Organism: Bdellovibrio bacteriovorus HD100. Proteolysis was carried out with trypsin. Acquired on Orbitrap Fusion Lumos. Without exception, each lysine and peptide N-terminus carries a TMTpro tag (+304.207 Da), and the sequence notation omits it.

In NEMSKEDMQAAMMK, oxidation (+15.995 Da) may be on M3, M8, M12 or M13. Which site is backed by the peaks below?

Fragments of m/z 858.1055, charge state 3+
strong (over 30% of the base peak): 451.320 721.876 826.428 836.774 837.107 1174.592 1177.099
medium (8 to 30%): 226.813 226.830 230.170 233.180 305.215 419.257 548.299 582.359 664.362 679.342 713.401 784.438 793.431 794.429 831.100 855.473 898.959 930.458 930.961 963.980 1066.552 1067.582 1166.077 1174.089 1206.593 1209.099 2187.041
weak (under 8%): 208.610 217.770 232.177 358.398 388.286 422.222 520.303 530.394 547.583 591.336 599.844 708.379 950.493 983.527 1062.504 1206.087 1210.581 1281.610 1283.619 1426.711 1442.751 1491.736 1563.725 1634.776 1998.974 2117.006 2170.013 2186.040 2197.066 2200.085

Site = M8; peptide = NEMSKEDM[+15.9949]QAAMMK. Evidence: y3 at 713.401, y4 at 784.438 and y5 at 855.473. Fits M8. Does not fit M12. The assignment to M8 agrees with b6++ at 664.362, b3 at 679.342 and b7++ at 721.876, while the assignment to M3 does not. Modification at M8 explains y2 at 582.359, y3 at 713.401 and y4 at 784.438; modification at M13 does not.

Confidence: 99%
Ions assigned:
p-CH4SO+++ M+1: 837.107
p-CH4SO+++: 836.774
b7++: 721.876
y1: 451.320
y2: 582.359
y3: 713.401
y4: 784.438
y5: 855.473
b2: 548.299
b11++ M+1: 930.961
b1: 419.257
cleaved tag: 305.215
b3: 679.342
b11++: 930.458
b6++: 664.362
y6: 983.527
b7: 1442.751
b5++: 599.844
a2: 520.303